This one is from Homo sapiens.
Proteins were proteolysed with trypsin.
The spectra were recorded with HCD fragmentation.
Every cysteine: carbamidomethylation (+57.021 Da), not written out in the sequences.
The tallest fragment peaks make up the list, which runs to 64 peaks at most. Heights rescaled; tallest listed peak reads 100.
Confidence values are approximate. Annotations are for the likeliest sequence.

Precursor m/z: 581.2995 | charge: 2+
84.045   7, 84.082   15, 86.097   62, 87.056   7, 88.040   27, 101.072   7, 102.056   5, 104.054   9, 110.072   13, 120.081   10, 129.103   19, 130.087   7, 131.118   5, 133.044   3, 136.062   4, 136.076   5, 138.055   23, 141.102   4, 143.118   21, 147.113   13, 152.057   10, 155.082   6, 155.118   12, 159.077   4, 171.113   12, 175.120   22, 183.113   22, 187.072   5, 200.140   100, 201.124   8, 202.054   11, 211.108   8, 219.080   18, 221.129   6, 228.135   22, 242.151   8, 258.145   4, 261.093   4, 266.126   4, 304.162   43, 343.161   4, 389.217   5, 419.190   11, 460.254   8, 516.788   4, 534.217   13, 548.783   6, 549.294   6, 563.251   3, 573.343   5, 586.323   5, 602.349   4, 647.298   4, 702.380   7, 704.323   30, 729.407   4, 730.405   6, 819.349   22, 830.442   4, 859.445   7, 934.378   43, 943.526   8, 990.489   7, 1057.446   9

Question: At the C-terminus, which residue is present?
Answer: Lysine, i.e. K.

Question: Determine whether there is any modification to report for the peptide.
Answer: Yes: oxidation on M2.

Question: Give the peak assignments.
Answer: y_1 147.113 | y_3 389.217 | y_4 460.254 | y_5 573.343 | y_6 702.380 | y_7 830.442 | y_8 943.526 | b_2 219.080 | y_1-H2O 129.103 | y_1-NH3 130.087 | y_2-NH3 258.145 | b_2-CH4SO 155.082 | E-H2O immonium 84.045 | K-NH3 immonium 84.082 | L/I immonium 86.097 | N immonium 87.056 | Q immonium 101.072 | E immonium 102.056 | M immonium 104.054

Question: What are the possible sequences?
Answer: {"AM(+15.99)LQEIANQK": "almost certain"}
Looks chimeric with: NLDDGIDDER, charge 2, m/z 581.25; its peaks: y_1 175.120 | b_2 228.135 | y_2 304.162 | b_3 343.161 | y_3 419.190 | y_4 534.217 | y_6 704.323 | y_7 819.349 | y_8 934.378